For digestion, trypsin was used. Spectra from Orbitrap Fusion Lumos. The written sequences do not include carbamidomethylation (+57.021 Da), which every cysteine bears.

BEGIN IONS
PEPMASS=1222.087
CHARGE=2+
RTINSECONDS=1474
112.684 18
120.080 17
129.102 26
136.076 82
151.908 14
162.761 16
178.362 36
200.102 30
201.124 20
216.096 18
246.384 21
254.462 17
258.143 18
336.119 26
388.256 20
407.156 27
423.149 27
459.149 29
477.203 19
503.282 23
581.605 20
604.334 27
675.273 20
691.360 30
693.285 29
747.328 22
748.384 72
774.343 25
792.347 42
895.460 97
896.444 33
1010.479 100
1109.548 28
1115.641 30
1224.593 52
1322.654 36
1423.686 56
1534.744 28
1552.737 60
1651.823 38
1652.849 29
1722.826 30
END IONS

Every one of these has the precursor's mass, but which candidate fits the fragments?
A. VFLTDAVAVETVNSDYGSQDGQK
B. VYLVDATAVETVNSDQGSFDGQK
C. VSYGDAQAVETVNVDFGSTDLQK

Choice C, VSYGDAQAVETVNVDFGSTDLQK. In terms of matched b and y ions, the counts are 0 for A, 0 for B and 14 for C.

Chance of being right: 99%
Annotation: 388.26 y3 | 503.28 y4 | 604.33 y5 | 691.36 y6 | 748.38 y7 | 895.46 y8 | 1010.48 y9 | 1109.55 y10 | 1322.65 y12 | 1423.69 y13 | 1552.74 y14 | 1651.82 y15 | 1722.83 y16 | 792.35 b8 | 129.10 y1-H2O | 258.14 y2-NH3 | 1534.74 y14-H2O | 774.34 b8-H2O | 200.10 int. AQ | 201.12 int. TV | 336.12 int. YGD | 407.16 int. YGDA | 423.15 int. SYGD | 120.08 immonium F | 136.08 immonium Y